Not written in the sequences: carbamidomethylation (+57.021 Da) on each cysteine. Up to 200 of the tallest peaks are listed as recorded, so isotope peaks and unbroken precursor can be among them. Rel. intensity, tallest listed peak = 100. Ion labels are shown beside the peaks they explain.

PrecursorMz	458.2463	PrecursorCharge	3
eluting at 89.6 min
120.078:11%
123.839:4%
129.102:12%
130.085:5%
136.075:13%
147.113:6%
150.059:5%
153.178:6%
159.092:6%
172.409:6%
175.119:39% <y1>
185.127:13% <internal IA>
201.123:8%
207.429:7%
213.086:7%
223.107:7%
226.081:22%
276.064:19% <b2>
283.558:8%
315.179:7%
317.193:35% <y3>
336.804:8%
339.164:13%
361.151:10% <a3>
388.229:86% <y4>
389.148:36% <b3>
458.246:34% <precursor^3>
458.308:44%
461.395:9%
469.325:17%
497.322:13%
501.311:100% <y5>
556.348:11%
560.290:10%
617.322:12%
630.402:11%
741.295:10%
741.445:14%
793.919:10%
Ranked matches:
1. CDIIAEGIIAAAR (confidence 99%)
Mods: only the fixed ones
Calculated monoisotopic mass: 1371.7180 Da
Observed mass: 1371.717 Da

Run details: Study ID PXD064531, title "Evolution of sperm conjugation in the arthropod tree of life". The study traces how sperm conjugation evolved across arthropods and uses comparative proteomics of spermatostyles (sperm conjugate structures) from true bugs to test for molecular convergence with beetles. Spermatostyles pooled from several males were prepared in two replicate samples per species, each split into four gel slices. The sample: organism: Cuerna striata; material: spermatostyles (pooled from several males); extract: SDS-PAGE gel slice, in-gel tryptic digest; fraction: gel slice 3. Digestion protease: trypsin. MS instrument: Orbitrap Fusion Lumos.